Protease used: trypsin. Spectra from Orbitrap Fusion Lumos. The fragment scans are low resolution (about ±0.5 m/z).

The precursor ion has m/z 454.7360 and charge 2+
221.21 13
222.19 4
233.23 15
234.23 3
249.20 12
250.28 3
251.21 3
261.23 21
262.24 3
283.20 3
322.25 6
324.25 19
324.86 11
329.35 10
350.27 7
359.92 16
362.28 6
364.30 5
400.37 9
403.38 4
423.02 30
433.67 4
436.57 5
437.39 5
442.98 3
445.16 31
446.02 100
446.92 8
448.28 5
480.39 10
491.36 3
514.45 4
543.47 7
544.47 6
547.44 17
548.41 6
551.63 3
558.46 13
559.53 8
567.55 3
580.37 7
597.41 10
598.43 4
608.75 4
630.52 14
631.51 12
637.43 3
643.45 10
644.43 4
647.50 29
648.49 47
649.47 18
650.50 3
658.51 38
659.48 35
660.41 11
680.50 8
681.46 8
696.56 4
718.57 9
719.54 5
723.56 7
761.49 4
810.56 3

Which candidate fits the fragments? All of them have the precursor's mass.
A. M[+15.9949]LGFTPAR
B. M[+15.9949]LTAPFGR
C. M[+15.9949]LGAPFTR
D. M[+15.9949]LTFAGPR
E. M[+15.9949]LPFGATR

The answer is M[+15.9949]LTFAGPR, option D. In terms of matched b and y ions, the counts are 5 for A, 7 for B, 5 for C, 10 for D and 5 for E.

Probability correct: 0.98
Matched peaks:
a2	233.23
b2	261.23
y6²⁺	324.86
y3	329.35
b3	362.28
y4	400.37
prec-H2O²⁺	446.02
b4-H2O	491.36
y5	547.44
y5 isotope	548.41
b5	580.37
b6	637.43
y6	648.49
y6 isotope	649.47
y7	761.49